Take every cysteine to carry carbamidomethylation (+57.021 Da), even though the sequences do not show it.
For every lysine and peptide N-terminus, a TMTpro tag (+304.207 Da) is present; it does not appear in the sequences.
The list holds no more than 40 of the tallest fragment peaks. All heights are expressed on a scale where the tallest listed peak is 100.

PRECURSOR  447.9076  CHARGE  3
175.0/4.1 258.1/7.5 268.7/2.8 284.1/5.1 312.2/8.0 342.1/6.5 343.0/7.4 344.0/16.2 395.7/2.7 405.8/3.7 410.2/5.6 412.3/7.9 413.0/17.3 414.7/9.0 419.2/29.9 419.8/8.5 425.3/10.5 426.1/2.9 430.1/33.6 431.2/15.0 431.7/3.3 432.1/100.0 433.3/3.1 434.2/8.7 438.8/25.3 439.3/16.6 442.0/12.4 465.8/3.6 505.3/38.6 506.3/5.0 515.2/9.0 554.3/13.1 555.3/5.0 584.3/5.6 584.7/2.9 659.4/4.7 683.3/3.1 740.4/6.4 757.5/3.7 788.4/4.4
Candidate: EAPGEELHR, probability 99%
Modifications: only the fixed ones
Formula: C51[13C]7H93N15[15N]2O19
Precursor mass error: +0.0 ppm
Bonds covered: 8 of 8
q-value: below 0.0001
Peak annotations:
* 175.0 = y1
* 268.7 = y4-H2O++
* 312.2 = y2
* 342.1 = y5++
* 419.2 = y7++
* 425.3 = y3
* 426.1 = y3 13C
* 434.2 = b1
* 442.0 = prec-H2O+++
* 505.3 = b2
* 506.3 = b2 13C
* 554.3 = y4
* 555.3 = y4 13C
* 659.4 = b4
* 683.3 = y5
* 740.4 = y6
* 788.4 = b5

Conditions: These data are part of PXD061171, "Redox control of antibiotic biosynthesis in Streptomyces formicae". Source organism: Streptomyces formicae. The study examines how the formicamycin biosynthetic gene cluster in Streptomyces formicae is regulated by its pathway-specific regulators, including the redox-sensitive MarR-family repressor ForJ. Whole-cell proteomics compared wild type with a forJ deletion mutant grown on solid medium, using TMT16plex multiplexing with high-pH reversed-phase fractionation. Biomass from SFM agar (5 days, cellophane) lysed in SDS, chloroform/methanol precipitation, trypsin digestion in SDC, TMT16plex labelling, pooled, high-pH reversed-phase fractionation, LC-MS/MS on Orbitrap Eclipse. The sample: material: whole-cell biomass; medium: SFM agar; time: 5 days growth. For digestion, trypsin was used. Acquisition: CID on Orbitrap Eclipse. Fragment tolerance: 0.5 m/z.